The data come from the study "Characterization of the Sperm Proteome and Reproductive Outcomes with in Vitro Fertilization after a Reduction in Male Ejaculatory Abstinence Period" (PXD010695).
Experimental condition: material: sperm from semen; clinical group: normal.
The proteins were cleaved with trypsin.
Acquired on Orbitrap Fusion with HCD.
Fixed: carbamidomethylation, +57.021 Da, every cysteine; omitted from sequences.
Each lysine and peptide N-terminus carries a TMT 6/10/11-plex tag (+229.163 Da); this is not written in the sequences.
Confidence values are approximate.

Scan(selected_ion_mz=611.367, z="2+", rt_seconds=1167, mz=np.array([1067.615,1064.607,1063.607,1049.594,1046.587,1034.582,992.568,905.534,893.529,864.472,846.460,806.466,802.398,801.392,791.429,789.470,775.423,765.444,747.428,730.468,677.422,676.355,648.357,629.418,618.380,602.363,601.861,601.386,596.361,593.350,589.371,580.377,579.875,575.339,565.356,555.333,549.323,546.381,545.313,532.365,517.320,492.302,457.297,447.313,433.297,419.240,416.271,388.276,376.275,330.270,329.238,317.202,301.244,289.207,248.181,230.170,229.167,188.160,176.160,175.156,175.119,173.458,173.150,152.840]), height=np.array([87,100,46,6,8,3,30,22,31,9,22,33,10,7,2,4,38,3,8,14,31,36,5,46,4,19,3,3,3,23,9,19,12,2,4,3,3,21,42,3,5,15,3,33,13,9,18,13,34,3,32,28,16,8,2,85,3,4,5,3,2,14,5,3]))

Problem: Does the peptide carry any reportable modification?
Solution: No, none.

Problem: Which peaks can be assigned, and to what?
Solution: 230.170 (cleaved tag); 545.313 (b3); 775.423 (b5); 676.355 (b4); 376.275 (y1); 806.466 (y5); 447.313 (y2); 677.422 (y4); 317.202 (b1); 846.460 (b6); 905.534 (y6); 546.381 (y3); 602.363 (p-H2O²⁺); 416.271 (b2); 388.276 (a2); 289.207 (a1); 747.428 (a5); 517.320 (a3); 648.357 (a4)

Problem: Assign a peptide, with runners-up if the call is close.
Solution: {"SVEMVAK": 0.99}
Probable co-eluting peptide: VYTPVGK, 2+, precursor 611.39. Ions: 433.297 (y2); 492.302 (b2); 532.365 (y3); 593.350 (b3); 629.418 (y4); 730.468 (y5); 789.470 (b5); 893.529 (y6)